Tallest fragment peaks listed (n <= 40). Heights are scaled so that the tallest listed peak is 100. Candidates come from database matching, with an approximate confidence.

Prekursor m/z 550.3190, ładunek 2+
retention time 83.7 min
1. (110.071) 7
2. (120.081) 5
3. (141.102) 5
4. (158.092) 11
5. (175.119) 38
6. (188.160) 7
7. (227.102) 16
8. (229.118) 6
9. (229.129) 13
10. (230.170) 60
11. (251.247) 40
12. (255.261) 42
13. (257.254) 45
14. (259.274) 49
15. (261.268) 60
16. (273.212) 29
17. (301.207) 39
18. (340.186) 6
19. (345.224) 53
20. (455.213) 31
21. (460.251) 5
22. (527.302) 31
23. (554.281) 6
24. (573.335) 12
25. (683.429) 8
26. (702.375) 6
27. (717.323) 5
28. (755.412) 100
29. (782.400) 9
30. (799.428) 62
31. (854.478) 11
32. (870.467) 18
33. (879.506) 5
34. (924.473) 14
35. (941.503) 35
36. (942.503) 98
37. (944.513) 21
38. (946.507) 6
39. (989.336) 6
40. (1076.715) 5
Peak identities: y(1) = 175.12, y(3) = 345.22, y(4) = 460.25, y(5) = 573.34, y(6) = 702.38, y(7) = 799.43, b(1) = 301.21, b(3) = 527.30, b(5) = 755.41, b(6) = 854.48, y(1)-NH3 = 158.09, y(2)-NH3 = 229.13, y(7)-NH3 = 782.40, a(1) = 273.21, int(PE) = 227.10, int(LD) = 229.12, int(PEL) = 340.19, int(PELD) = 455.21, int(PELDV) = 554.28, cleaved tag = 230.17
Rank 1: (tmt)-APELDVAR
P(correct): 0.99
Precursor error: -0.2 ppm
Intensity explained: 53%
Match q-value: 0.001
Protein match: Glycine--tRNA ligase (MGAL_10B063688, A0A8B6D126)
Location: 89-96
Measured neutral mass: 1098.623 Da

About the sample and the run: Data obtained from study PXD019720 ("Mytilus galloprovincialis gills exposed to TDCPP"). The sample comes from Mytilus galloprovincialis. The sample: run type: fraction series; material: gills; mixed conditions: control, solvent control (acetone) and TDCPP 10 µg/L at 7 and 28 days; extract: high pH reversed-phase peptide fraction; fraction: fraction 2. The peptides result from digestion with trypsin. Data were collected on LTQ Orbitrap Elite.